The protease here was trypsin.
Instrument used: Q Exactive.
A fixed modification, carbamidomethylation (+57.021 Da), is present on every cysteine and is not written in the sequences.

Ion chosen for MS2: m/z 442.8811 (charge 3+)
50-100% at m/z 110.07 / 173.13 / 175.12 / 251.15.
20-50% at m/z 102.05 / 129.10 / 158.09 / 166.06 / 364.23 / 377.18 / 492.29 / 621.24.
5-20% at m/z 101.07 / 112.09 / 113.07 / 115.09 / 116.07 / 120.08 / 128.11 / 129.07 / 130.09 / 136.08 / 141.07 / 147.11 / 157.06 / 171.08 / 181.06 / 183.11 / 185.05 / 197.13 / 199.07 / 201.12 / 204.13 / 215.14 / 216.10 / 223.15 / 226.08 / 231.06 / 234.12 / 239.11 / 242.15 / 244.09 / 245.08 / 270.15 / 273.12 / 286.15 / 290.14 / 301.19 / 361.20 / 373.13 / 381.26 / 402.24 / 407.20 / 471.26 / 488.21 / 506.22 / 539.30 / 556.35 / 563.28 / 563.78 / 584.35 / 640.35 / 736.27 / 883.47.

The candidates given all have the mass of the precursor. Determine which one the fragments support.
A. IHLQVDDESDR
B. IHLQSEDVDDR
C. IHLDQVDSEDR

Option A, IHLQVDDESDR. Ion matches (b and y): 9 for A, 5 for B and 6 for C.

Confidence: secure, 99%
Ions assigned: 175.12 -> y1, 290.14 -> y2, 377.18 -> y3, 506.22 -> y4, 621.24 -> y5, 736.27 -> y6, 251.15 -> b2, 364.23 -> b3, 492.29 -> b4, 158.09 -> y1-NH3, 273.12 -> y2-NH3, 488.21 -> y4-H2O, 223.15 -> a2, 101.07 -> Imm-Q, 102.05 -> Imm-E, 110.07 -> Imm-H, 112.09 -> Imm-R-NH3